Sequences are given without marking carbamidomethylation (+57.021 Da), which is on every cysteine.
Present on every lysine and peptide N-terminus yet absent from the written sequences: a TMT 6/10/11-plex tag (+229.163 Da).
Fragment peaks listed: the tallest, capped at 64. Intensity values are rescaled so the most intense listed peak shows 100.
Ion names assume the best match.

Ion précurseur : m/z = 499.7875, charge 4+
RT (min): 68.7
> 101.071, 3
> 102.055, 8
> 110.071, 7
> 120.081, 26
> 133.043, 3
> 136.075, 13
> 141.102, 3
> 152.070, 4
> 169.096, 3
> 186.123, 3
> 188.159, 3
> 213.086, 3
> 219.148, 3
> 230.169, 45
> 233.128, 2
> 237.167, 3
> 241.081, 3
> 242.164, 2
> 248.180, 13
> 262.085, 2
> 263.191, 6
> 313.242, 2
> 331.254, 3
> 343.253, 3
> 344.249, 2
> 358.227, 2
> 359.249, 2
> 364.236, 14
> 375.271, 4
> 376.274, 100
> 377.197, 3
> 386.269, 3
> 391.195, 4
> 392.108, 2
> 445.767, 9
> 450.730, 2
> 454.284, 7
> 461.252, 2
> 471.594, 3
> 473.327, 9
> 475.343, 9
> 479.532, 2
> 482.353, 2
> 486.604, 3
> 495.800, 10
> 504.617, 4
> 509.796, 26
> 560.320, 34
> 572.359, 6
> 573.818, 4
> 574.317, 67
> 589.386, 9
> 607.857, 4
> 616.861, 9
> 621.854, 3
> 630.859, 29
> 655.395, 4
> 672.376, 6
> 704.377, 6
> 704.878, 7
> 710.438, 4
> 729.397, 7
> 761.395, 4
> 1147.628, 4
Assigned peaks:
m/z 376.274: y1
m/z 475.343: y2
m/z 589.386: y3
m/z 343.253: b1
m/z 364.236: b4++
m/z 445.767: b5++
m/z 509.796: b6++
m/z 1147.628: b7
m/z 574.317: b7++
m/z 630.859: b8++
m/z 704.377: b9++
m/z 761.395: b10++
m/z 359.249: y1-NH3
m/z 572.359: y3-NH3
m/z 710.438: b4-NH3
m/z 621.854: b8-H2O++
m/z 262.085: internal-M(ox)N
m/z 101.071: immonium Q
m/z 102.055: immonium E
m/z 136.075: immonium Y
m/z 230.169: whole tag
m/z 704.878: b9++ M+1
Shortlist: {"LLRDYQELM(ox)NVK": 0.99}
Modifications: oxidation on M9 | Calculated mass: 1995.1229 Da | Precursor error: -1.0 ppm | Matched intensity: 62% | From protein: Keratin, type II cytoskeletal 2 epidermal (KRT2, P35908) | Protein positions: 459-470 | Organism: Homo sapiens | Observed mass: 1995.121 Da | Residues whose order the peaks leave open: L2-D4

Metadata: Sample from Mus musculus. Conditions of this sample: material: CD4+ T cell blasts; extract: streptavidin affinity purification; mixed: p110δ-AviTag vs control pull-down, unstimulated vs TCR-stimulated. The sample was digested using trypsin. Tandem mass spectra were obtained on Q Exactive Plus by means of HCD fragmentation.